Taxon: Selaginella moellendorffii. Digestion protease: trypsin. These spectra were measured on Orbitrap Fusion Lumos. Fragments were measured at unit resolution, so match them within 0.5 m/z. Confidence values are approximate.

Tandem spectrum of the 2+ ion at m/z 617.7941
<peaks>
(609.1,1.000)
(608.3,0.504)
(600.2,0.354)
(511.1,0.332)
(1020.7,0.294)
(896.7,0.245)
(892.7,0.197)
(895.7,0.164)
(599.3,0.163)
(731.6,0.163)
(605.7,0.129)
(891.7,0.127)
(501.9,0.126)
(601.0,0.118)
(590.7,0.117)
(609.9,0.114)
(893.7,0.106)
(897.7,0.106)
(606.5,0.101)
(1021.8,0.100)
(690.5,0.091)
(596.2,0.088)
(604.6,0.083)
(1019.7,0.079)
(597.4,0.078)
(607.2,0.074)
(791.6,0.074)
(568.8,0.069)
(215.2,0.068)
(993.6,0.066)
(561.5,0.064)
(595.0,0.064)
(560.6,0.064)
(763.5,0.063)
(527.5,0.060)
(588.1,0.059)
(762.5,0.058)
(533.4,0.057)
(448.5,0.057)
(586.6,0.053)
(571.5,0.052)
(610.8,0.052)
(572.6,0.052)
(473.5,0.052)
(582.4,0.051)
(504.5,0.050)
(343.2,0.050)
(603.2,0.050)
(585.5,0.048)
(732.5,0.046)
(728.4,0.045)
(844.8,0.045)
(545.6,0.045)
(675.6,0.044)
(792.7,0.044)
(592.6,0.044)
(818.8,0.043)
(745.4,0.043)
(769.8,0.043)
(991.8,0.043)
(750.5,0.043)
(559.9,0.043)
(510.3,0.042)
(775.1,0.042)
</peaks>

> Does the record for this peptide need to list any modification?
No modification to report.

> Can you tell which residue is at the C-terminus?
Lysine, i.e. K.

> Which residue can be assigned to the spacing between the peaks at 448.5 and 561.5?
They sit 113.0 apart, and that matches leucine or isoleucine (L/I) (residue mass 113.1).

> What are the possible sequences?
* DVQTTEIDEGK - 99%

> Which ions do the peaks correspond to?
* 215.2 = b2
* 343.2 = b3
* 448.5 = y4
* 501.9 = y9-H2O++
* 511.1 = y9++
* 527.5 = b5-H2O
* 545.6 = b5
* 561.5 = y5
* 609.1 = precursor-H2O++
* 690.5 = y6
* 791.6 = y7
* 792.7 = y7 iso1
* 892.7 = y8
* 893.7 = y8 iso1
* 1020.7 = y9
* 1021.8 = y9 iso1

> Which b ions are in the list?
b2, b3 and b5.

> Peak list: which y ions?
y4, y5, y6, y7, y8 and y9.

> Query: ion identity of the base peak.
At m/z 609.1: precursor-H2O++, corresponding to the whole peptide after loss of water.